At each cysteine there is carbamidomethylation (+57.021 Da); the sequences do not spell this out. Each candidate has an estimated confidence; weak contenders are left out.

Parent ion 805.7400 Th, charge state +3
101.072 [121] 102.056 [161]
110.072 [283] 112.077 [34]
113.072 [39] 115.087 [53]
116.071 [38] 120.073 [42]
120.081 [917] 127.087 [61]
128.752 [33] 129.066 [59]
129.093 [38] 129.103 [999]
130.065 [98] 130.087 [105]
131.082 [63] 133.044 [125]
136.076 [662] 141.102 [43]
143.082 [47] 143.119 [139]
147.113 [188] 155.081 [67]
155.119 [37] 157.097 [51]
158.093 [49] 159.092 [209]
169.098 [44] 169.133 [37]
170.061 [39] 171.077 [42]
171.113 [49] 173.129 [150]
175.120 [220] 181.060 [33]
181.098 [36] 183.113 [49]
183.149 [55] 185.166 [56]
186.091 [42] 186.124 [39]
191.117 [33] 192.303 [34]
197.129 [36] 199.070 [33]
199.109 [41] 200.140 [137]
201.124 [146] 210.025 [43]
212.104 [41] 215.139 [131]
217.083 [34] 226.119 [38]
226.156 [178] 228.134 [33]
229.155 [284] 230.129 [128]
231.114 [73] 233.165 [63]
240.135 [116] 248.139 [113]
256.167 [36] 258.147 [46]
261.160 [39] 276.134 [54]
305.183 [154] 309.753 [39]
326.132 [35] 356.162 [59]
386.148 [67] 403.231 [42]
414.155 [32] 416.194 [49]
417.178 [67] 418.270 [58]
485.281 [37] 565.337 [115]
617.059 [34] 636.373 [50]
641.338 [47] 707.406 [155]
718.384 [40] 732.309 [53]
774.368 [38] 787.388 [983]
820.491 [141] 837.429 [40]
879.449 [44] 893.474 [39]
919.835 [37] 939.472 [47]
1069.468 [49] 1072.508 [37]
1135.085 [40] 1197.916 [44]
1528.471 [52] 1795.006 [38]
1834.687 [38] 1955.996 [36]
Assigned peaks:
ion	m/z
y1	147.113
y3	305.183
y4	418.270
y5	565.337
y6	636.373
y7	707.406
y8	820.491
b2	276.134
y1-H2O	129.103
y1-NH3	130.087
y2-NH3++	116.071
y4-NH3++	201.124
b4-H2O	416.194
b4-NH3	417.178
b6-H2O	641.338
b12-H2O++	732.309
a1	101.072
a2	248.139
internal IAA	256.167
internal PCQ	386.148
immonium F	120.081
immonium C(cam)	133.044
immonium Y	136.076
Peptide call: QFGTPKPCQYCNIIAAFIGTK isolated at M+1 - 90%
Intensity explained: 43%
Bonds covered: 8 of 20
Measured neutral mass: 2414.198 Da (M+1 peak)
Stretches of unproven order: Q1-F2, G3-I13, G19-T20

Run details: The sample was taken from Homo sapiens. The study maps proteome changes in primary human peripheral blood mononuclear cells upon inflammatory stimulation and the counter-regulation by dexamethasone. This dataset holds the nuclear protein fraction of inflammation-stimulated cells from three donors, each split into four parts measured in duplicate. Recorded for this sample: material: peripheral blood mononuclear cells; treatment: inflammatory stimulation; extract: nuclear proteins; method: Q Exactive LC-MS/MS. The protease here was trypsin. Fragmented by HCD.